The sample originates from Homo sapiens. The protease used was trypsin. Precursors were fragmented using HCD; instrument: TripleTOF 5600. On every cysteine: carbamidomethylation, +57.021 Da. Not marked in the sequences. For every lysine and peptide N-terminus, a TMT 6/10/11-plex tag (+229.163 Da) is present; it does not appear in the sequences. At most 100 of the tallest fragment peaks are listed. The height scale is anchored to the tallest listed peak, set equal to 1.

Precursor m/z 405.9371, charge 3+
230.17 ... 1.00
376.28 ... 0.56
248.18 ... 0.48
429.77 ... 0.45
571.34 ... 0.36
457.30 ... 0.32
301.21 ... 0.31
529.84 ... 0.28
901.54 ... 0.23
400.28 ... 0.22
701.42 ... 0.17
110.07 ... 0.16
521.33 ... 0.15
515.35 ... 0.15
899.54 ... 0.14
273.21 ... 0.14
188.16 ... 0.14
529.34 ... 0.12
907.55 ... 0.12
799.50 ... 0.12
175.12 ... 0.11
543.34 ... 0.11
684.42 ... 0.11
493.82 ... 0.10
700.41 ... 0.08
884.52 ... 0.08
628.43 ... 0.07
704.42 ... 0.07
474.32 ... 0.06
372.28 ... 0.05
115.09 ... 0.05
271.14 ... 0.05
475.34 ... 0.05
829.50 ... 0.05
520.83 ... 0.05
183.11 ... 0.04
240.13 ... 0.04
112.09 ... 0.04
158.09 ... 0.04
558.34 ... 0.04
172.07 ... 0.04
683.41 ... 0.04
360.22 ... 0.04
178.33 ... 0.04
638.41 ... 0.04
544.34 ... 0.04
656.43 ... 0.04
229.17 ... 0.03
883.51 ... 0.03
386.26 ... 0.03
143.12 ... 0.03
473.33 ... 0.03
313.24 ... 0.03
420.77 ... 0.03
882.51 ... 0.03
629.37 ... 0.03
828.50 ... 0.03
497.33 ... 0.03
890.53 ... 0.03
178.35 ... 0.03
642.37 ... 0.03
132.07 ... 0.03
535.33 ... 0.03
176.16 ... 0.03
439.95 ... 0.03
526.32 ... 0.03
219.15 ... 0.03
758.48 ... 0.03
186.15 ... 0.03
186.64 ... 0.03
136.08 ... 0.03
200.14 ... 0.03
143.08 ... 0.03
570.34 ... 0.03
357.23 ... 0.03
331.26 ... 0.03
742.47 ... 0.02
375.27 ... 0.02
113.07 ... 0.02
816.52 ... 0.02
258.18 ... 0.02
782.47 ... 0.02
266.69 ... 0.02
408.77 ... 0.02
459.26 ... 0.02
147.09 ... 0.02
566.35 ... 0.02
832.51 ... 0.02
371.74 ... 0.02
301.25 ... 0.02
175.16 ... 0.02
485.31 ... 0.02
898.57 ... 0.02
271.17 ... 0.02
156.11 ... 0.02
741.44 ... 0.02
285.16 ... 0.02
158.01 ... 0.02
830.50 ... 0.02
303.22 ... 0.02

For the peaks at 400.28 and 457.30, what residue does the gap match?
The step is 57.02; glycine (G) has residue mass 57.02 and matches it.

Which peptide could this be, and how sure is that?
AVGNLRK
Reliability: secure
Other candidates: none in contention

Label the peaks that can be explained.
[(376.28, "y1"), (266.69, "y2^2+"), (816.52, "y5"), (408.77, "y5^2+"), (301.21, "b1"), (400.28, "b2"), (457.30, "b3"), (571.34, "b4"), (420.77, "b6^2+"), (515.35, "y2-NH3"), (258.18, "y2-NH3^2+"), (628.43, "y3-NH3"), (371.74, "y4-NH3^2+"), (799.50, "y5-NH3"), (898.57, "y6-NH3"), (273.21, "a1"), (372.28, "a2"), (543.34, "a4"), (271.14, "internal-VGN"), (285.16, "internal-GNL"), (112.09, "R-NH3 immonium"), (230.17, "tag ion")]

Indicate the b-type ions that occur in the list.
b1, b2, b3, b4 and b6.